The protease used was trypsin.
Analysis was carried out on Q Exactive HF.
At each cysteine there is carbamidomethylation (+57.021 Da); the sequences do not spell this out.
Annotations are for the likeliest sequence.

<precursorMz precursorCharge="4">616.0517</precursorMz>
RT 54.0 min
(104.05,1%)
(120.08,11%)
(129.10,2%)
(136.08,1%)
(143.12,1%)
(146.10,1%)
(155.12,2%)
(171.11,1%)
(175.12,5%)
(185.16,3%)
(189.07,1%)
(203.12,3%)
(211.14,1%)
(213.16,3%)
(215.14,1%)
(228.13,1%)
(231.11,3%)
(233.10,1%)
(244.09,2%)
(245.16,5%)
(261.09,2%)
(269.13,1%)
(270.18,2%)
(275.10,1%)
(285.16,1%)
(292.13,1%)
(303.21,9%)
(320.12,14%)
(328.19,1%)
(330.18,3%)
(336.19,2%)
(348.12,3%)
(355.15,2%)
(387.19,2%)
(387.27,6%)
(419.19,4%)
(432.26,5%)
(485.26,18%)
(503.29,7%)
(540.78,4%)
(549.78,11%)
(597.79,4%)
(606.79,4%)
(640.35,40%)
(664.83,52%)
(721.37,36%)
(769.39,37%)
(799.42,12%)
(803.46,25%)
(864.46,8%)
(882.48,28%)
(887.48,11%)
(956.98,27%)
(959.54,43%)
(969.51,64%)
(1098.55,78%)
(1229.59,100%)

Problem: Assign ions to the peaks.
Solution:
ion	m/z
y10	1229.59
y9	1098.55
y8	969.51
y11^2+	664.83
y5	640.35
y6	769.39
y12^2+	721.37
y7	882.48
y8^2+	485.26
b3	320.12
y14^2+	799.42
y9^2+	549.78
immonium F	120.08
y2	303.21
y7-H2O	864.46
y4	503.29
y1	175.12
y3	432.26
b4	419.19
y10-NH3^2+	606.79
y9-H2O^2+	540.78
internal-VL-CO	185.16
internal-VM-CO	203.12
internal-VM	231.11
internal-MES	348.12
internal-VL	213.16
internal-ME	261.09
internal-GEG	244.09
internal-GVL	270.18
internal-GAGV	285.16
internal-MG	189.07
a3	292.13
internal-AGV	228.13
internal-ME-CO	233.10
immonium M	104.05

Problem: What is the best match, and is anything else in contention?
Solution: DGFVMGEGAGVLVMESLEHAEKR - near certain

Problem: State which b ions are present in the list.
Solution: b3 and b4.